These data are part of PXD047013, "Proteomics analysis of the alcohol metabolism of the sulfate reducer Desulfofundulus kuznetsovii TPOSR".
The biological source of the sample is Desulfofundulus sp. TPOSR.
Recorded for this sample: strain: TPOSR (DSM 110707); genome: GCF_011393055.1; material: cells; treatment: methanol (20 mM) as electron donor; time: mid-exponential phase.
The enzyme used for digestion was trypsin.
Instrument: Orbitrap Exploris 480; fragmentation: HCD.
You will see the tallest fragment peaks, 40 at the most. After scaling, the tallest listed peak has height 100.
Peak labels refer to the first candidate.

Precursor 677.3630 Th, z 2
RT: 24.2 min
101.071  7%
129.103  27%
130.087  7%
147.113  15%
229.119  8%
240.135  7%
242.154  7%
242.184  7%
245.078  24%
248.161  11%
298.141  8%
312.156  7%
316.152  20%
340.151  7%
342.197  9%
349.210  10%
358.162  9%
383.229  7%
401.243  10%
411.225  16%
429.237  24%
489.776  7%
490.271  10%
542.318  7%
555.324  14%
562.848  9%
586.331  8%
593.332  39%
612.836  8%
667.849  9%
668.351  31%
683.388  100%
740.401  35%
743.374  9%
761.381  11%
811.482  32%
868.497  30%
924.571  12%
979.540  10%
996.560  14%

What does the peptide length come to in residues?
Residues: 11.

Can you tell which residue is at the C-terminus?
K = lysine.

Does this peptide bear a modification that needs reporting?
None.

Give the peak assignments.
101.071 → Q immonium
129.103 → y1-H2O+
130.087 → y1-NH3+
147.113 → y1+
229.119 → internal DI
245.078 → b2+
248.161 → y2+
340.151 → b3-H2O+
349.210 → y3+
358.162 → b3+
489.776 → y8-H2O++
490.271 → y8-NH3++
555.324 → y9++
593.332 → y5+
612.836 → y10++
668.351 → p-H2O++
740.401 → y6+
743.374 → b6-H2O+
761.381 → b6+
868.497 → y7+
996.560 → y8+

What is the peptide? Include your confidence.
EDIQKFPFTTK
Posterior probability: 0.99

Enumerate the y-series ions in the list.
y1, y2, y3, y5, y6, y7, y8, y9 and y10.

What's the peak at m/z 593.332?
m/z 593.332 is y5+: the last 5 residues (PFTTK), charge 1+.

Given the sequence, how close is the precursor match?
By calculation the m/z is 677.3561, which means an error of +10.2 ppm.